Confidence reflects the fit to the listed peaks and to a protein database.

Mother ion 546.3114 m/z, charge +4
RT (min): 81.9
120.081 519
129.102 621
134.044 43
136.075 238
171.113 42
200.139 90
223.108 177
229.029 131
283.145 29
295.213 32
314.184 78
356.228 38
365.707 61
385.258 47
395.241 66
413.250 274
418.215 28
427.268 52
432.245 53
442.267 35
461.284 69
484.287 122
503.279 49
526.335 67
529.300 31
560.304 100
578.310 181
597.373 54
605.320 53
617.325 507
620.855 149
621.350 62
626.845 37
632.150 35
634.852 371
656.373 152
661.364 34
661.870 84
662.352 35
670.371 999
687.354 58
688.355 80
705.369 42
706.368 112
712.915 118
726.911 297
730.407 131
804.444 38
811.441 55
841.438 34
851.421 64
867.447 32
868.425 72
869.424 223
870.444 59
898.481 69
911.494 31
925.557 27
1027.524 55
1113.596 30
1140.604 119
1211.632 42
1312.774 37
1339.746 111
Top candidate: KALESPERPFLAILGGAKVAD, probability 99%
Mods: none
Calculated monoisotopic mass: 2181.2158 Da
Bond coverage: 13 of 20
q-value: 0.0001
Protein's organism: Homo sapiens
Measured neutral mass: 2181.216 Da
Order not shown by the fragments: K1-A2, L3-E4, P6-R8, P9-F10, K18-A20
Annotation: 120.081 is imm. F, 134.044 is y1, 171.113 is int(LG), 200.139 is b2, 295.213 is b3-H2O, 314.184 is int(GGAK), 356.228 is int(GAKV), 365.707 is y8++, 413.250 is y9-H2O++, 432.245 is y4, 442.267 is b4, 503.279 is y5, 529.300 is b5, 560.304 is y6, 578.310 is b10++, 617.325 is y7, 634.852 is b11++, 661.364 is b12-H2O++, 670.371 is b12++, 726.911 is b13++, 730.407 is y8, 911.494 is b8, 1339.746 is b12

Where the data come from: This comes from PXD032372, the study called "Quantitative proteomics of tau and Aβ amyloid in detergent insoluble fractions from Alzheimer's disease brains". Sample organism: Homo sapiens. Sample details: material: frontal cortex; clinical group: Alzheimer's disease. The protease used was Lys-N. Precursors were fragmented using HCD; instrument: Orbitrap Eclipse.